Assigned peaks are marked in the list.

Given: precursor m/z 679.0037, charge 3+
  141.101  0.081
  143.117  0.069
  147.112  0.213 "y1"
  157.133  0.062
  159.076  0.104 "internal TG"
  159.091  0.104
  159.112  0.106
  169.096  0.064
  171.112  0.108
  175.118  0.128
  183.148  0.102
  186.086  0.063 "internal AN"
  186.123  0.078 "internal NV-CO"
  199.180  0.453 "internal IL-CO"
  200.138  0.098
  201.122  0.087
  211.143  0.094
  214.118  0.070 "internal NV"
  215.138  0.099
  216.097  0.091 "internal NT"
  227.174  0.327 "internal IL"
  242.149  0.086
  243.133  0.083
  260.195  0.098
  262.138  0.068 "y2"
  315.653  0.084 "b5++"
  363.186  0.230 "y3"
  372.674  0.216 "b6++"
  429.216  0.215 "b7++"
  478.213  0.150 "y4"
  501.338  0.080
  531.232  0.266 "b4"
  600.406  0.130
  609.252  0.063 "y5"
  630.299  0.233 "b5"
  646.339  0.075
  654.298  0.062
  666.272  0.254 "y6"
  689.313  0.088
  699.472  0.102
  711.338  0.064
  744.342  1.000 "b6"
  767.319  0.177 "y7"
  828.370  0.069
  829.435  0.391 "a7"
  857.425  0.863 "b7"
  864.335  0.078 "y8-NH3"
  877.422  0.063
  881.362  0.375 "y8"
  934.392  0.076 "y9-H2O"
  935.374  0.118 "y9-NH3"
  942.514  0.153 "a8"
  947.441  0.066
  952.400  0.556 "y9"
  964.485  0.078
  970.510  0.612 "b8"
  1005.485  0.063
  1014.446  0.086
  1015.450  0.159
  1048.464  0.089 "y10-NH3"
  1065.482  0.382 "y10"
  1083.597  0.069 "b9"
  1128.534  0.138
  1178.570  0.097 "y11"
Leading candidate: RMENVNILIANTGMDTDK
Conf.: high, 99%
Calculated monoisotopic mass: 2033.9874 Da; Precursor mass error: +0.9 ppm; Matched intensity: 75%; Taxon: Sparus aurata; Observed mass: 2033.989 Da

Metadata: Origin (species): Sparus aurata. Recorded for this sample: material: skin mucus; treatment: hypoxia. Digest: trypsin. These spectra were measured on Q Exactive.